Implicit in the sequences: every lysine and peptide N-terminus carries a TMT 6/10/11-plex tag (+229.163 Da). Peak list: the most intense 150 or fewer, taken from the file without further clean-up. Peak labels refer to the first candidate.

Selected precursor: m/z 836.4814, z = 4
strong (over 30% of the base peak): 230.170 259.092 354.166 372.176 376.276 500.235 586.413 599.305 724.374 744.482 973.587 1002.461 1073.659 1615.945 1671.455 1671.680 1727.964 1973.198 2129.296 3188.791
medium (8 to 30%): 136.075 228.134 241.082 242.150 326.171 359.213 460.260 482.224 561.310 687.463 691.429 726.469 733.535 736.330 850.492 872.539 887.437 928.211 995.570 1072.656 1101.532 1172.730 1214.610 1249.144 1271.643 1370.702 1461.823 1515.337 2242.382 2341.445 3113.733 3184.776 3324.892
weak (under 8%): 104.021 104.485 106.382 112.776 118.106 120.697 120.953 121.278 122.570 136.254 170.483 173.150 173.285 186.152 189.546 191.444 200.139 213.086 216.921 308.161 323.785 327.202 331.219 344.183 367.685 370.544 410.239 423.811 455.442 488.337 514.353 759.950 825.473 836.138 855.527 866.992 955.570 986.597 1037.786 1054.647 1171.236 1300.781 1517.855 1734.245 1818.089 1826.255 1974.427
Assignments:
ion	m/z
y(1) +K	376.276
y(2) +K	733.535
y(3)^2 +L	423.811
y(4)^2 +E	488.337
y(9)^2	759.950
y(10) +P	1615.945
y(11) +K	1973.198
y(12)^3 +V	691.429
y(13) +G	2129.296
y(14) +L	2242.382
y(15) +V	2341.445
y(15)^2	1171.236
y(18)^3 +YYD	928.211
y(20)^3 +TT	995.570
b(1) +E	359.213
b(2) +T	460.260
b(3) +T	561.310
b(4) +Y	724.374
b(5) +Y	887.437
b(6) +D	1002.461
b(7) +V	1101.532
b(8) +L	1214.610
b(9) +G	1271.643
b(10) +V	1370.702
b(11) +K	1727.964
b(18)^2	1249.144
a(1)	331.219
internal-EEL-H2O	354.166
internal-EEL	372.176
internal-QEEL	500.235
internal-GVK	514.353
immonium Y	136.075
cleaved tag	230.170
Peptide: ETTYYDVLGVKPNATQEELKK (high, 99%)
Mods: only the fixed ones
Molecular formula: C140[13C]16H252N30[15N]4O45
Mass error: +2.1 ppm
Backbone bonds with an ion: 16 of 20
Neutral mass: 3341.896 Da
Order not fixed by the main ion series: N13-E17

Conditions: The sample derives from Canis lupus familiaris. Recorded for this sample: strain: MDCK-II. The protein sample was treated with trypsin for digestion. The measurements were made on Orbitrap Fusion Lumos.